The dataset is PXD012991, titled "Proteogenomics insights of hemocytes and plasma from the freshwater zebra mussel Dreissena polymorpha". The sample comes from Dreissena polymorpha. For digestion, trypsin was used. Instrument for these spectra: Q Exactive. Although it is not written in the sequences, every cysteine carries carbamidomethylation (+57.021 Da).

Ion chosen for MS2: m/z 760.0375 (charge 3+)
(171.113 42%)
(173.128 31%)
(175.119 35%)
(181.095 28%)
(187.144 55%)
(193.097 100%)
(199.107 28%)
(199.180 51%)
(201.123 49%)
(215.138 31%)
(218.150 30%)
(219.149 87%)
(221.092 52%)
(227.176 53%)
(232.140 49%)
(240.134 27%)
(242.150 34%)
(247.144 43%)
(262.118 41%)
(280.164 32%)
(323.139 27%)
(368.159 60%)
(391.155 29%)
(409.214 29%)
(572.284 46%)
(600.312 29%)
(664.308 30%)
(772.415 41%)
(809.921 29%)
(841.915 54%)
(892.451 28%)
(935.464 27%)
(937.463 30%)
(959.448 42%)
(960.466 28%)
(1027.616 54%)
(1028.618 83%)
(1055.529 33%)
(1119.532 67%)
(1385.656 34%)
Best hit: GYFVEPTVFSDVKDDM[Oxidation]TIAK
Assignment confidence: 0.90
Alternatives: n/a
Mods: oxidation on M16; Formula: C103H156N22O34S; Theoretical neutral mass: 2277.0875 Da; Share of listed intensity explained: 26%; Bonds covered: 6 of 19; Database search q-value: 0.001; Protein: aldehyde dehydrogenase (NAD(+)) (DPMN_103504, A0A9D4HA63); Species: Dreissena polymorpha; Order not shown by the fragments: G1-Y2, V4-E5, P6-V8, F9-V12, K13-I18, A19-K20
Ions assigned:
193.097  a2
201.123  y2-NH3
218.150  y2
221.092  b2
368.159  b3
809.921  y15-CH4SO(2+)
841.915  y15(2+)
937.463  y8
1385.656  y12